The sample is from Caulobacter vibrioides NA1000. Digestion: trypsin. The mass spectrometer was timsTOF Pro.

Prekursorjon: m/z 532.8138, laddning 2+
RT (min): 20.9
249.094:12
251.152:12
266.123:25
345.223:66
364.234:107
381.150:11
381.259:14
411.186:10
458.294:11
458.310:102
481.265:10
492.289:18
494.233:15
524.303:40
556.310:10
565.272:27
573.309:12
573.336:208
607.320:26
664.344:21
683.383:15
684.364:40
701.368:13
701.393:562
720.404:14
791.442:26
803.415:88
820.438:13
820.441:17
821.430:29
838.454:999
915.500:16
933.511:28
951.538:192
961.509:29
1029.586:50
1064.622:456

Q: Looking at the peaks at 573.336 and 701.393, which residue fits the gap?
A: Gap of 128.057 observed, consistent with residue mass 128.059 for glutamine (Q).

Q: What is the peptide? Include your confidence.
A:
#1 LLHQDLAVR (confidence 0.99)

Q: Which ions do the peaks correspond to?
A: 251.152 (int(LH)), 266.123 (int(HQ)), 345.223 (y3), 364.234 (b3), 381.150 (int(HQD)), 458.310 (y4), 492.289 (b4), 494.233 (int(LHQD)), 524.303 (parent-NH3++), 556.310 (y5-NH3), 573.336 (y5), 607.320 (b5), 683.383 (y6-H2O), 684.364 (y6-NH3), 701.393 (y6), 720.404 (b6), 791.442 (b7), 820.441 (y7-H2O), 821.430 (y7-NH3), 838.454 (y7), 951.538 (y8), 1064.622 (parent)

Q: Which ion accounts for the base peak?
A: Peak m/z 838.454 -> y7: the last 7 residues (HQDLAVR), charge 1+.

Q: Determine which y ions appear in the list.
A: y3, y4, y5, y6, y7 and y8.

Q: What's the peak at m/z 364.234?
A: At m/z 364.234 the ion is b3, which denotes the first 3 residues (LLH), charge 1+.

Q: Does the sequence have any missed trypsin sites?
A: No missed sites.